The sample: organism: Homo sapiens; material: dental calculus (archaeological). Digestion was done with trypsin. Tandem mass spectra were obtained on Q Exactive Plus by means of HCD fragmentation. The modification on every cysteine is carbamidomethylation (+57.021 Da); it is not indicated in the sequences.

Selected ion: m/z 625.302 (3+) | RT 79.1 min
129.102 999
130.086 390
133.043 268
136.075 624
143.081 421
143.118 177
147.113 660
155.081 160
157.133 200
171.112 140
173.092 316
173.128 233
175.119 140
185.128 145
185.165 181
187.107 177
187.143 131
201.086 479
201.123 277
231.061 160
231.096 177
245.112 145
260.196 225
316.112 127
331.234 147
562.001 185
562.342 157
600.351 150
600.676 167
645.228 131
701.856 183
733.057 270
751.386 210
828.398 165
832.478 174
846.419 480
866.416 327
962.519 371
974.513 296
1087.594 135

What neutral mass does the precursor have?
Computed: 1872.884 Da. Method: (m/z − 1.00728) × 3.

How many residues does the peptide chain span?
Residues: 18.

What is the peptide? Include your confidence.
AADDVDEALKGDDIDAIK 90%

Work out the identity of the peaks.
mz,ion
147.11,y1
260.20,y2
331.23,y3
846.42,y8
974.51,y9
1087.59,y10
701.86,y13^2+
751.39,y14^2+
866.42,y16^2+
143.08,b2
129.10,y1-18
130.09,y1-17
316.11,int. DEA

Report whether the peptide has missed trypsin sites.
The peptide has 1, after K10.

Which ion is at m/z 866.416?
m/z 866.416 is y16^2+: the last 16 residues (DDVDEALKGDDIDAIK), charge 2+.

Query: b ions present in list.
b2.

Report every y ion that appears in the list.
y1, y2, y3, y8, y9, y10, y13, y14 and y16.